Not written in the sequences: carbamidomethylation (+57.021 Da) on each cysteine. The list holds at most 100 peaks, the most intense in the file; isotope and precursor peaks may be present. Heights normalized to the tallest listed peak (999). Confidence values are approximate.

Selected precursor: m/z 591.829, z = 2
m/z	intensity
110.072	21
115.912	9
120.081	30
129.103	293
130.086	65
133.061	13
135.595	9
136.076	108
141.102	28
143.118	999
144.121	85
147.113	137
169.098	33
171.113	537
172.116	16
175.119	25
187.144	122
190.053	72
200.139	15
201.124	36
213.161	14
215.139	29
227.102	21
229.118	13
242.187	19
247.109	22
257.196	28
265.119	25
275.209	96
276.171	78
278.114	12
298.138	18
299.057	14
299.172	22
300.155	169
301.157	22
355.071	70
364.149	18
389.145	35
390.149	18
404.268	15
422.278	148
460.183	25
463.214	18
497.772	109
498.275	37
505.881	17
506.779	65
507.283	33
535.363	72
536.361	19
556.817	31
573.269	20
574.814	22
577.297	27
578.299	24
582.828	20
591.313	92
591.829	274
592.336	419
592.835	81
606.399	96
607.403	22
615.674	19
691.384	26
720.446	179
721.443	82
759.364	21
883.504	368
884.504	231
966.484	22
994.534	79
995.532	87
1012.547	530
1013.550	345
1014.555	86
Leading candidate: AVEYNALFKK
Assignment confidence: very strong
PTMs: none
Chemical formula: C56H87N13O15
Intensity explained: 79%
Source protein: AP-1 complex subunit gamma-1 (AP1G1, O43747)
Location: 563-572
Organism: Homo sapiens
Neutral mass: 1181.643 Da
Explained peaks: 147.113 (y1 +K) | 275.209 (y2 +K) | 422.278 (y3 +F) | 535.363 (y4 +L) | 606.399 (y5 +A) | 720.446 (y6 +N) | 883.504 (y7 +Y) | 1012.547 (y8 +E) | 506.779 (y8^2+) | 171.113 (b2 +AV) | 300.155 (b3 +E) | 463.214 (b4 +Y) | 129.103 (y1-H2O) | 130.086 (y1-NH3) | 257.196 (y2-H2O) | 404.268 (y3-H2O) | 994.534 (y8-H2O) | 995.532 (y8-NH3) | 497.772 (y8-H2O^2+) | 143.118 (a2) | 582.828 (parent-H2O^2+) | 591.829 (parent^2+) | 201.124 (int(VE-CO)) | 229.118 (int(VE)) | 276.171 (int(FK)) | 278.114 (int(YN)) | 299.172 (int(NAL)) | 120.081 (immonium F) | 136.076 (immonium Y) | 144.121 (a2 isotope) | 172.116 (b2 isotope) | 301.157 (b3 isotope) | 498.275 (y8-H2O^2+ isotope) | 507.283 (y8^2+ isotope) | 536.361 (y4 isotope) | 607.403 (y5 isotope) | 721.443 (y6 isotope) | 884.504 (y7 isotope) | 1013.550 (y8 isotope) | 1014.555 (y8 2nd isotope)

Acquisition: The sample is from Homo sapiens. Proteins were cut into peptides with trypsin. Fragmentation: HCD.